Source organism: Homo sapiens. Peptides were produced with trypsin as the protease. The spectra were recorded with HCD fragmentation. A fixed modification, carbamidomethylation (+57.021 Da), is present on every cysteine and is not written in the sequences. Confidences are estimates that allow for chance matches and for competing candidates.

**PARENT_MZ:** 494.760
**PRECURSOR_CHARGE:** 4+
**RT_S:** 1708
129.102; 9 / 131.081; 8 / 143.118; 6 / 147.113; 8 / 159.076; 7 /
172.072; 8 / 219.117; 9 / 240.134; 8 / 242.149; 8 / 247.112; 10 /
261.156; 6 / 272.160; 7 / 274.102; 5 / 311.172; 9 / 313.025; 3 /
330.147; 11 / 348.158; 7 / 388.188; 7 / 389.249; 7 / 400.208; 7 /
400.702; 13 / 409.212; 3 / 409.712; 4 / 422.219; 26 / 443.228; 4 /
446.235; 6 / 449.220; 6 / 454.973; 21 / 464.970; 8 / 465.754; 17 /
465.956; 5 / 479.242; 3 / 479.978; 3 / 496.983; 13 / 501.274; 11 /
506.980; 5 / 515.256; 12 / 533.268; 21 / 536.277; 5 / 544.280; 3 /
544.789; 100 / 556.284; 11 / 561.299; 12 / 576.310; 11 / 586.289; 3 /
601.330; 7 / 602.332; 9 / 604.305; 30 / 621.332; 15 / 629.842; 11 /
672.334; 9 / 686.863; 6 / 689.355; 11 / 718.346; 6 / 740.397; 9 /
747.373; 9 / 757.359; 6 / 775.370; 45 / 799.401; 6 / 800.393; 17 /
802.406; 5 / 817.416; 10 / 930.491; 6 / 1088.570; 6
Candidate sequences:
1. TRSTSANGISAIQQGDKNK | 99%
Modified residues: none | Calculated mass: 1975.0083 Da | Share of listed intensity explained: 71% | Cleavages seen: 14 of 18 | Protein: Fanconi anemia group M protein (FANCM, Q8IYD8) | Protein positions: 423-441 | Precursor neutral mass: 1975.011 Da | Residues whose order the peaks leave open: T1-T4, G15-D16
Explained peaks: 129.10 -> y_1-H2O, 131.08 -> y_2 2+, 147.11 -> y_1, 159.08 -> int SA, 172.07 -> int NG, 242.15 -> int IQ, 261.16 -> y_2, 272.16 -> int ISA, 388.19 -> b_8 2+, 389.25 -> y_3, 400.21 -> y_7-H2O 2+, 400.70 -> y_7-NH3 2+, 409.21 -> y_7 2+, 446.24 -> b_4, 465.75 -> y_8 2+, 479.24 -> b_10-H2O 2+, 501.27 -> y_9 2+, 515.26 -> b_5-H2O, 533.27 -> b_5, 536.28 -> y_10-NH3 2+, 544.79 -> y_10 2+, 561.30 -> y_5, 576.31 -> a_6, 586.29 -> b_6-H2O, 601.33 -> y_11 2+, 604.31 -> b_6, 621.33 -> y_12-NH3 2+, 629.84 -> y_12 2+, 672.33 -> y_6-NH3, 686.86 -> y_13 2+, 689.36 -> y_6, 718.35 -> b_7, 747.37 -> a_8, 757.36 -> b_8-H2O, 775.37 -> b_8, 799.40 -> y_7-H2O, 800.39 -> y_7-NH3, 817.42 -> y_7, 1088.57 -> y_10